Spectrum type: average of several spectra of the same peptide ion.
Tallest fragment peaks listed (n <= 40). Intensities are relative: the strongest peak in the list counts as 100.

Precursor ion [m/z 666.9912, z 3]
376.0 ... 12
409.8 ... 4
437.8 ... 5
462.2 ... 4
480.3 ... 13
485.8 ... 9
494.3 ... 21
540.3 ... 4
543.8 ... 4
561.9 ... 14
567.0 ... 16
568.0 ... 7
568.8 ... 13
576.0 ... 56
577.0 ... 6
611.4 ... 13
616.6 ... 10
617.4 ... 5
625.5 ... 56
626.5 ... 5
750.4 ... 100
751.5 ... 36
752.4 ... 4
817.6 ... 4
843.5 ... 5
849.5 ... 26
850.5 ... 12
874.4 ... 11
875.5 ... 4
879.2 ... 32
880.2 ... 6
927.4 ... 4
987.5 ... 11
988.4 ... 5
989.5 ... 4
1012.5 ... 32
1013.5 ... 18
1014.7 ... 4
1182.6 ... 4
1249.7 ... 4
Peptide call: NQAM(ox)REAGIYVPETFEK
How sure: 99%
Calculated monoisotopic mass: 1997.9517 Da
Taxon: Schizosaccharomyces pombe
Explained peaks: y6 750.4 | b11^2 625.5 | b10^2 576.0 | y6 M+1 751.5 | y8 1012.5 | y15^2 879.2 | y7 849.5 | b9^2 494.3 | y8 M+1 1013.5 | b10-18^2 567.0 | y7 M+1 850.5 | y6^2 376.0 | b9 987.5 | b8 874.4 | b11-18^2 616.6 | b8^2 437.8 | y14^2 843.5 | b9 M+1 988.4 | b11 1249.7 | b8 M+1 875.5 | y10 1182.6

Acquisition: Sample source (organism): Schizosaccharomyces pombe. The method of fragmentation was CID. Expect fragment mass errors of up to 0.5 m/z.